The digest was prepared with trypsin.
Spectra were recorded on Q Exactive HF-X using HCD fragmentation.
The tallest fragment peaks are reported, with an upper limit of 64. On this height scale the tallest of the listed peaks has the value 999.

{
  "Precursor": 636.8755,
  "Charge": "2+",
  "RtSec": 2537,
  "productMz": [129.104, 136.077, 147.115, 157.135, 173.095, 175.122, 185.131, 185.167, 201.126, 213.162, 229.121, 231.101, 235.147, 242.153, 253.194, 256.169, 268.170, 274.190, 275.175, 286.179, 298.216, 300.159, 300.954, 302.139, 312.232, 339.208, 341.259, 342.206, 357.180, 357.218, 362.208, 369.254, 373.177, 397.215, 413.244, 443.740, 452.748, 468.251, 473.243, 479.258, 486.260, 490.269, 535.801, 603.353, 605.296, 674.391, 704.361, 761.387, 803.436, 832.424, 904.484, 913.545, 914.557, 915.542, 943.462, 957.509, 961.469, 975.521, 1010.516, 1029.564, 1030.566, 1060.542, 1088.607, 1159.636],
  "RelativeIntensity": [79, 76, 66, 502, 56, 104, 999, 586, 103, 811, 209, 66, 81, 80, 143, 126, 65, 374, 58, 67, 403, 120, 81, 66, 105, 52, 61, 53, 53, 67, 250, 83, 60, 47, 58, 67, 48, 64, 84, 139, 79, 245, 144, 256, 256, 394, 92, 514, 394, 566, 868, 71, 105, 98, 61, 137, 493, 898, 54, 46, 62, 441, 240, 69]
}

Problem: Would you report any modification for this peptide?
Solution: None.

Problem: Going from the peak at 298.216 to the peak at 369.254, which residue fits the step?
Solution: It works out to 71.038, which fits alanine (A) (residue mass 71.037).

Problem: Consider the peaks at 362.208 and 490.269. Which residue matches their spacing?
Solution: With a residue mass of 128.059, glutamine (Q) matches the gap of 128.061.

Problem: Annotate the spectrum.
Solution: 147.115 y1, 275.175 y3, 362.208 y4, 490.269 y5, 603.353 y6, 674.391 y7, 803.436 y8, 904.484 y9, 452.748 y9^2, 975.521 y10, 1088.607 y11, 1159.636 y12, 185.131 b2, 298.216 b3, 369.254 b4, 129.104 y1-H2O, 201.126 y2-NH3, 473.243 y5-NH3, 443.740 y9-H2O^2, 957.509 y10-H2O, 479.258 y10-H2O^2, 535.801 y11-H2O^2, 157.135 a2, 341.259 a4, 173.095 int AT, 231.101 int TE, 242.153 int IQ, 256.169 int AIA, 268.170 int IAT-H2O, 286.179 int IAT, 302.139 int ATE, 357.218 int AIAT, 373.177 int ATEA

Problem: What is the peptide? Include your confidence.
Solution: LAIATEAIQSGAK
Estimated confidence: good
Alternatives: nothing close
Likely interfering peptide: VLVEAGVSEDVR/2 at m/z 636.85, with 175.122 y1, 213.162 b2, 274.190 y2, 312.232 b3, 605.296 y5, 704.361 y6, 761.387 y7, 832.424 y8, 961.469 y9, 1060.542 y10